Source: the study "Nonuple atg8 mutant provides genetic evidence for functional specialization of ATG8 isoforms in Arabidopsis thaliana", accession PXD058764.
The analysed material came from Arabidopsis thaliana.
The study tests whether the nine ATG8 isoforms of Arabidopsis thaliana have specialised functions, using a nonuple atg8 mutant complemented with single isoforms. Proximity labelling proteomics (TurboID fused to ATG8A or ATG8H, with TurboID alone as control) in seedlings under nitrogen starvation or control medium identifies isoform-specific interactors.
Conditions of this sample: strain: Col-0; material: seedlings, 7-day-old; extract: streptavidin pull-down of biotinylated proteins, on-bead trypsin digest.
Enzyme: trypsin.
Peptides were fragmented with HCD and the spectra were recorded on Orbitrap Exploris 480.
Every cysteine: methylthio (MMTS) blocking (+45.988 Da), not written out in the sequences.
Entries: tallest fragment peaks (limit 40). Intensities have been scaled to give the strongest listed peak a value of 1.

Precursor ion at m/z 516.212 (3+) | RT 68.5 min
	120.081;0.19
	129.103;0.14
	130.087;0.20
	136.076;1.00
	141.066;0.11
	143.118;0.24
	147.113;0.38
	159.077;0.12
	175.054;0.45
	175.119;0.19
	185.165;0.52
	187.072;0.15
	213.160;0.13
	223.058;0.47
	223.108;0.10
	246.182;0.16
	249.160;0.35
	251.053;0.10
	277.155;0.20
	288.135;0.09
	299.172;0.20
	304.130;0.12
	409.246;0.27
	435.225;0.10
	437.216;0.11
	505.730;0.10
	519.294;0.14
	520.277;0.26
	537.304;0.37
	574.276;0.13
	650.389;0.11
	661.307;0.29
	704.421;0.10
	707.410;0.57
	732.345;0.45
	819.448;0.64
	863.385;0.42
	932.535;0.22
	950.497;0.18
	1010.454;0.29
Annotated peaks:
y1 +R 175.119
y3 +FD 437.216
y4 +H 574.276
y5 +S 661.307
y6 +A 732.345
y7 +M 863.385
y8 +F 1010.454
y8²⁺ 505.730
b2 +TC 251.053
a2 223.058
imm. F 120.081
Sequence: TCGAGTFMASHFDR, firm
Modified residues: only the fixed ones | Calculated mass: 1545.6163 Da | Intensity explained: 26% | Cleavage: one end was not made by the enzyme | Residues the ladder does not order: T1-C2, G3-T6, F12-D13